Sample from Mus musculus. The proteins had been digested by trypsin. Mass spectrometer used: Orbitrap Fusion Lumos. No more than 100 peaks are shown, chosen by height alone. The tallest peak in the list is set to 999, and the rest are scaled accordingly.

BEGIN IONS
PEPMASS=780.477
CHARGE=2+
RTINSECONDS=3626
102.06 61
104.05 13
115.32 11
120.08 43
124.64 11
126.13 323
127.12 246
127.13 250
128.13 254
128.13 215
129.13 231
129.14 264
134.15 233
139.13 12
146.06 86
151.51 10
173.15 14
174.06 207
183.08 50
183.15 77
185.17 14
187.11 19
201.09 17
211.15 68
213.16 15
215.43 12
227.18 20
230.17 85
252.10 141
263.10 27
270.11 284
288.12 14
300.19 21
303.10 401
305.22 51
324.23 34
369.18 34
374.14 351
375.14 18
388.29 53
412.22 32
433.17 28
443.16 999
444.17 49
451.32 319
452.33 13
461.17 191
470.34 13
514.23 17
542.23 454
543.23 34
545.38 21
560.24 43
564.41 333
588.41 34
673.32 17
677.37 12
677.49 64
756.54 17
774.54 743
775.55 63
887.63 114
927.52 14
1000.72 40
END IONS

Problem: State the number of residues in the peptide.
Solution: It has 11 residues.

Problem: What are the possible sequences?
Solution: {"(+42.01)-MEASVILPILK(+304.21)": "almost certain, 99%"}

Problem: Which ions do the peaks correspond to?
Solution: 451.32 y1; 564.41 y2; 677.49 y3; 774.54 y4; 887.63 y5; 1000.72 y6; 174.06 b1; 303.10 b2; 374.14 b3; 461.17 b4; 560.24 b5; 673.32 b6; 443.16 b4-H2O; 542.23 b5-H2O; 146.06 a1; 433.17 a4; 183.08 int EA-H2O; 183.15 int LP-CO; 185.17 int VI-CO; 187.11 int SV; 201.09 int EA; 211.15 int LP; 213.16 int VI; 227.18 int IL; 270.11 int EAS-H2O; 288.12 int EAS; 300.19 int SVI; 324.23 int ILP; 102.06 immonium E; 104.05 immonium M; 305.22 tag ion; 126.13 tag reporter; 127.12 tag reporter; 127.13 tag reporter; 128.13 tag reporter; 128.13 tag reporter; 129.13 tag reporter; 129.14 tag reporter; 134.15 tag reporter; 375.14 b3 iso1; 444.17 b4-H2O iso1; 452.33 y1 iso1; 543.23 b5-H2O iso1; 775.55 y4 iso1